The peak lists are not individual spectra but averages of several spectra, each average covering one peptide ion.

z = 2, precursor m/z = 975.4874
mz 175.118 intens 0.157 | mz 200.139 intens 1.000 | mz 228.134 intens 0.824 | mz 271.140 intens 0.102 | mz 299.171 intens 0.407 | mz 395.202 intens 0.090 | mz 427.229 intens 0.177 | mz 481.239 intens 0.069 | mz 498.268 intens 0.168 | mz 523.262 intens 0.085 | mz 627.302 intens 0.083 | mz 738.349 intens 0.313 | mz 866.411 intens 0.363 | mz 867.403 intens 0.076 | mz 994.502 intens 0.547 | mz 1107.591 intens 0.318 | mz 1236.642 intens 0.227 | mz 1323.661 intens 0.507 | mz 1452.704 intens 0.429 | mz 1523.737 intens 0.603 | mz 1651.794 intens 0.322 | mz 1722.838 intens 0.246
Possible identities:
  NIAQAESEIKQSQQGYR (near certain, 99%)
Modified residues: none
Chemical formula: C81H132N26O30
Intensity explained: 100%
Order taken from the database: N1-I2, S12-Q13, G15-Y16
Peak assignments:
200.139,a2
228.134,b2
1523.737,y13
994.502,y8
1323.661,y11
1452.704,y12
299.171,b3
866.411,y7
1651.794,y14
1107.591,y9
738.349,y6
1722.838,y15
1236.642,y10
427.229,b4
498.268,b5
175.118,y1
271.140,AQA internal
395.202,y3
523.262,y4
627.302,b6
867.403,y7 M+1
481.239,b5-NH3

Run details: The sample analysed here came from Escherichia coli. The experiment used HCD for fragmentation.